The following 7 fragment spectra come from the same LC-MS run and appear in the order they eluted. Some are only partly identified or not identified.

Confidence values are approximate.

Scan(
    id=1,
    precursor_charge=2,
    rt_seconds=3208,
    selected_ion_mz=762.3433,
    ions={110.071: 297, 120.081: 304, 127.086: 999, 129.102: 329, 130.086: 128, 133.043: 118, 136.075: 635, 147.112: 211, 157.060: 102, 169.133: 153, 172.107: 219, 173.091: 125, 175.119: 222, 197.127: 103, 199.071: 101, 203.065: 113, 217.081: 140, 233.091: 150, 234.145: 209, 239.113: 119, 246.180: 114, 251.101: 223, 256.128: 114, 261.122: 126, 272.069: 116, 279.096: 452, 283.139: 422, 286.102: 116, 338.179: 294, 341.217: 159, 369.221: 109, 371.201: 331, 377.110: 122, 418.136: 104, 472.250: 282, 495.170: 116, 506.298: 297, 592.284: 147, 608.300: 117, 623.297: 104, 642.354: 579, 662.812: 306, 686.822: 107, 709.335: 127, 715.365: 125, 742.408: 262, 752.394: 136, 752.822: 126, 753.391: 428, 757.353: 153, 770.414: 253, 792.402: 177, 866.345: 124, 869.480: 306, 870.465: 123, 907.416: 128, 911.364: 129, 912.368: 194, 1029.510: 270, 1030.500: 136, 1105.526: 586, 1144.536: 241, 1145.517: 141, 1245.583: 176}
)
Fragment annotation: 147.112 is y1+ +K, 234.145 is y2+ +S, 371.201 is y3+ +H, 472.250 is y4+ +T, 642.354 is y6+ +GL, 770.414 is y7+ +Q, 869.480 is y8+ +V, 1029.510 is y9+ +C(cam), 1144.536 is y10+ +D, 1245.583 is y11+ +T, 623.297 is y11++, 279.096 is b2+ +YN(deam), 495.170 is b4+ +TD, 129.102 is y1-H2O+, 130.086 is y1-NH3+, 753.391 is y7-NH3+, 251.101 is a2+, 377.110 is internal TDC(cam), 110.071 is imm H, 133.043 is imm C(cam), 136.075 is imm Y
Peptide call: YN(deam)TDC(cam)VQGLTHSK
Confidence: 0.98
Molecular formula: C63H98N18O24S | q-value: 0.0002

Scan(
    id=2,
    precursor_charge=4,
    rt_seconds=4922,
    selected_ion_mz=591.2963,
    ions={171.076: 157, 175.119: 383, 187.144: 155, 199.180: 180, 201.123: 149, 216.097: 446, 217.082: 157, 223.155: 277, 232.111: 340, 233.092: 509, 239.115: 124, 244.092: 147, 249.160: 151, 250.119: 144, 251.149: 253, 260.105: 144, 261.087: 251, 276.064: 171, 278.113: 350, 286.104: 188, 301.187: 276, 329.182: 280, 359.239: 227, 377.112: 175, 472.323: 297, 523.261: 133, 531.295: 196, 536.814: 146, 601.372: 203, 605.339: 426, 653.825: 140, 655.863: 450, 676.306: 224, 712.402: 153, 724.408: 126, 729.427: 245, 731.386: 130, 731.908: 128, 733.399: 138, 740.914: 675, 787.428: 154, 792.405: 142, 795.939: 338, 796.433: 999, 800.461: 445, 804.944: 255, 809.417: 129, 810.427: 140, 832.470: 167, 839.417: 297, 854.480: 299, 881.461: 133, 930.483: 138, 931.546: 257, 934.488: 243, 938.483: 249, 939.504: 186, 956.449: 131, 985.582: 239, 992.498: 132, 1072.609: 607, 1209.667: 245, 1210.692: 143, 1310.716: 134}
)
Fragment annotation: 175.119 is y1+ +R, 359.239 is y3+ +LA, 472.323 is y4+ +I, 601.372 is y5+ +E, 301.187 is y5++, 729.427 is y6+ +Q, 800.461 is y7+ +A, 992.498 is y17++, 278.113 is b2+ +YN, 712.402 is y6-NH3+, 796.433 is y14-H2O++, 260.105 is b2-H2O+, 261.087 is b2-NH3+, 250.119 is a2+, 377.112 is internal TDC(cam)
Peptide call: YNTDC(cam)VQGLTHSK(cm)AQEILAR
Confidence: 0.30

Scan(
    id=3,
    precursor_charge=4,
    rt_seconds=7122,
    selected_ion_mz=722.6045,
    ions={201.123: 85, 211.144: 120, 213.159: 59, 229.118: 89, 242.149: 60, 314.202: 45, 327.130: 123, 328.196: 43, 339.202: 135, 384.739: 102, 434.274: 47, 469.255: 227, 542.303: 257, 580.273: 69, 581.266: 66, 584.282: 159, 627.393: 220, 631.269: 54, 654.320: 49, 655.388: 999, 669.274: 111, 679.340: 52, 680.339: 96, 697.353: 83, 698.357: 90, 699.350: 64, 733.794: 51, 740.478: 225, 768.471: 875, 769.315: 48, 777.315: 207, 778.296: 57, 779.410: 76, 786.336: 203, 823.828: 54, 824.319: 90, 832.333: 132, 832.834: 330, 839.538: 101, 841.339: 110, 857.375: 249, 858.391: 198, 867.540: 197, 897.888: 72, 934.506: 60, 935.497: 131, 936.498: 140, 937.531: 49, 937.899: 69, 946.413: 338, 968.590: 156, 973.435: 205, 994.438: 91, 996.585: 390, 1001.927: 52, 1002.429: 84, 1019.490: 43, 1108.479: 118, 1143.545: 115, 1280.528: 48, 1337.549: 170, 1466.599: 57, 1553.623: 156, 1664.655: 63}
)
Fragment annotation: 469.255 is y3+ +FFR, 584.282 is y4+ +D, 786.336 is y6+ +SD, 857.375 is y7+ +A, 994.438 is y8+ +H, 1108.479 is y9+ +N, 1280.528 is y11+ +GD, 1337.549 is y12+ +G, 669.274 is y12++, 1466.599 is y13+ +E, 733.794 is y13++, 1553.623 is y14+ +S, 777.315 is y14++, 841.339 is y15++ +Q, 897.888 is y16++ +I, 946.413 is y17++ +P, 542.303 is b5+, 655.388 is b6+ +I, 328.196 is b6++, 768.471 is b7+ +I, 384.739 is b7++, 867.540 is b8+ +V, 434.274 is b8++, 996.585 is b9+ +E, 769.315 is y6-NH3+, 1664.655 is y15-NH3+, 832.333 is y15-H2O++, 832.834 is y15-NH3++, 937.899 is y17-NH3++, 1001.927 is y18-H2O++, 1002.429 is y18-NH3++, 627.393 is a6+, 740.478 is a7+, 968.590 is a9+, 201.123 is internal TV, 211.144 is internal PI, 213.159 is internal IV, 229.118 is internal VE, 242.149 is internal IQ, 339.202 is internal PIQ
Peptide call: (cam)-RTVAGIIVEPIQSEGGDNHASDDFFR
Confidence: 0.55

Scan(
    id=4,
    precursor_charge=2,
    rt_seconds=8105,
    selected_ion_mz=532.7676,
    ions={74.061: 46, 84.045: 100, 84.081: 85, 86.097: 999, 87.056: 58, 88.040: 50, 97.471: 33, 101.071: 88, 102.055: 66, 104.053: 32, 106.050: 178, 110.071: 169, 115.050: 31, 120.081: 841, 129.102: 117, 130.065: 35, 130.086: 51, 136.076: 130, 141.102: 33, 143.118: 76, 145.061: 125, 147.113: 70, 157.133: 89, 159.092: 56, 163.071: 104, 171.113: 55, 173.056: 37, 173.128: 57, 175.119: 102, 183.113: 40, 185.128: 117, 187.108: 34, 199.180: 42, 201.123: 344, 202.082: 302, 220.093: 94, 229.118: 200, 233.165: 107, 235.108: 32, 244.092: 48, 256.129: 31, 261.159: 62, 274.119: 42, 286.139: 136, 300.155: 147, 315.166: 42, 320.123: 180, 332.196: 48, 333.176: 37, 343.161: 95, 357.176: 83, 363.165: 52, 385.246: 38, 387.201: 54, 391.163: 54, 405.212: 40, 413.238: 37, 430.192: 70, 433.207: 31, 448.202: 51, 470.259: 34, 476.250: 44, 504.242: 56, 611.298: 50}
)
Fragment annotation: 106.050 is y1+ +S, 163.071 is y2+ +G, 220.093 is y3+ +G, 333.176 is y4+ +L, 448.202 is y5+ +D, 173.056 is b2+ +GD, 320.123 is b3+ +F, 433.207 is b4+ +I, 504.242 is b5+ +A, 88.040 is y1-H2O+, 202.082 is y3-H2O+, 315.166 is y4-H2O+, 430.192 is y5-H2O+, 145.061 is a2+, 405.212 is a4+, 476.250 is a5+, 87.056 is internal GG-CO, 115.050 is internal GG, 143.118 is internal LG-CO, 157.133 is internal IA-CO, 171.113 is internal LG, 185.128 is internal IA, 201.123 is internal LD-CO, 229.118 is internal LD, 233.165 is internal FI-CO, 261.159 is internal FI, 286.139 is internal DLG, 300.155 is internal ALD, 332.196 is internal FIA, 343.161 is internal DLGG, 413.238 is internal IALD, 86.097 is imm L/I, 120.081 is imm F
Peptide call: GDFIALDLGGS
Confidence: 0.99
Molecular formula: C47H73N11O17 | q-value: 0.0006 | Termini: one end was not made by the enzyme

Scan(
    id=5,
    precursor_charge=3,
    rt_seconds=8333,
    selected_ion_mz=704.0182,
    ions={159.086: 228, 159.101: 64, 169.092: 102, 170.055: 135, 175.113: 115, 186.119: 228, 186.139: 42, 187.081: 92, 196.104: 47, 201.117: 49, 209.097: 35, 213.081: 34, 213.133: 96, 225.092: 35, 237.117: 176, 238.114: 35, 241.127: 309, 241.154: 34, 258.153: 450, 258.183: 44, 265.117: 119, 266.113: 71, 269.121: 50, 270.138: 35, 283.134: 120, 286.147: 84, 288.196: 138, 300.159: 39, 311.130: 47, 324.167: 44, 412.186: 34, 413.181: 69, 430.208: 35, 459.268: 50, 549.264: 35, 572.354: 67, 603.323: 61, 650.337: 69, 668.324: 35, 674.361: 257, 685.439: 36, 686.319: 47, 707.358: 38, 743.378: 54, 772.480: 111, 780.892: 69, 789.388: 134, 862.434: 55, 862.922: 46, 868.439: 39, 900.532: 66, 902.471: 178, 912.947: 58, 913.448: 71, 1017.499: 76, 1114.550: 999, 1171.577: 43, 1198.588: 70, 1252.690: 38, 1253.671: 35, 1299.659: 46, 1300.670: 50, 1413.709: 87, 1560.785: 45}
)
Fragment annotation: 603.323 is y4+, 674.361 is y5+ +A, 789.388 is y6+ +D, 902.471 is y7+ +I, 1017.499 is y8+ +D, 1114.550 is y9+ +P, 1299.659 is y10+ +K(cam), 650.337 is y10++, 1413.709 is y11+ +N, 707.358 is y11++, 1560.785 is y12+ +F, 780.892 is y12++, 912.947 is y14++ +TY, 549.264 is y9-NH3++, 412.186 is internal TYF, 913.448 is y14++ isotope, 1300.670 is y10+ isotope
Peptide call: WVTYFNK(cam)PDIDAWELR
Confidence: 0.75

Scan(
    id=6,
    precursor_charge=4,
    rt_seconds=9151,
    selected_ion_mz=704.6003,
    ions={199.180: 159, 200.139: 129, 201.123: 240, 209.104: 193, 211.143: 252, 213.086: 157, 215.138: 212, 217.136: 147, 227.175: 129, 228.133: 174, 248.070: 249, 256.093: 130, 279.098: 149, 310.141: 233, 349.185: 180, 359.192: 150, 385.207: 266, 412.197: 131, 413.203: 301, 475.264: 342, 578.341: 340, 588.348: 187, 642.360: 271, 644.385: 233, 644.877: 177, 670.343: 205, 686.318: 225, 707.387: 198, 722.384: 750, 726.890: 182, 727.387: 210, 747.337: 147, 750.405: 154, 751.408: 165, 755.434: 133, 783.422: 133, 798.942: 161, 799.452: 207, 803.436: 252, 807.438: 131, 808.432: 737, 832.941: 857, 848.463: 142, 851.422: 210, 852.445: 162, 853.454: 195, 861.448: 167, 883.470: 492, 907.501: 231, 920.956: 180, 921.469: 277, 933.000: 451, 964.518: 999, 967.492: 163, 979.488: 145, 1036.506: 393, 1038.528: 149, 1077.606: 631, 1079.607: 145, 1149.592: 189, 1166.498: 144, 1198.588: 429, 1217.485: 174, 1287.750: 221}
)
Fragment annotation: 359.192 is y3+ +PDK, 747.337 is y6+ +WSD, 201.123 is b3++ +RIM, 755.434 is b6+ +RPT, 670.343 is b12++, 726.890 is b13++ +L, 783.422 is b14++ +L, 920.956 is b16++ +C(cam)D, 851.422 is b22+++, 1198.588 is y21-NH3++, 852.445 is b7-H2O+, 727.387 is b13++ isotope, 853.454 is b7-H2O+ isotope
Peptide call: RIMRPTDVPDTGLLC(cam)DLLWSDPDK at M+2
Confidence: 0.60

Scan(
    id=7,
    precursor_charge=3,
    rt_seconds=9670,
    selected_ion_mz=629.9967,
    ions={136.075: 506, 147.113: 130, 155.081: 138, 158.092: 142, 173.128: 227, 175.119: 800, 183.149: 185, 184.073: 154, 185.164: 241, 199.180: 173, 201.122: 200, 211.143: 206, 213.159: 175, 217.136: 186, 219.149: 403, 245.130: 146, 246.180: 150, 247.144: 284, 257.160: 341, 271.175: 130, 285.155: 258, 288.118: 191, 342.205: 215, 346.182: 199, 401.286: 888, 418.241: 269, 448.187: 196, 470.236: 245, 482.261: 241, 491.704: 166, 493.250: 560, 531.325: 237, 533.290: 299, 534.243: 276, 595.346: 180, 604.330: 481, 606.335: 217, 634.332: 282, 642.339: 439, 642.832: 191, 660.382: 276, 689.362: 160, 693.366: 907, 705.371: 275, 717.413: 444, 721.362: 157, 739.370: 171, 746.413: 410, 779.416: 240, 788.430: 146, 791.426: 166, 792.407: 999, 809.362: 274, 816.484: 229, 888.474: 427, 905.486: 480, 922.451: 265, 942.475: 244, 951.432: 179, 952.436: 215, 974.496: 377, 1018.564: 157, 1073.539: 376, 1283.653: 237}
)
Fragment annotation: 175.119 is y1+ +R, 533.290 is y4+ +NML, 634.332 is y5+ +T, 705.371 is y6+ +A, 792.407 is y7+ +S, 905.486 is y8+ +L, 1018.564 is y9+ +L, 285.155 is b2+ +(cam)-NI, 470.236 is b4+ +AN, 739.370 is b7+ +PTA, 158.092 is y1-NH3+, 271.175 is y2-NH3+, 721.362 is b7-H2O+, 257.160 is a2+
Peptide call: (cam)-NIANPTAMLLSATNMLR
Confidence: 0.70

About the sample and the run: Material from Mus musculus was analysed. Sample conditions: genotype: wild type. Digestion enzyme: trypsin. Spectra were recorded on Q Exactive Plus using HCD fragmentation.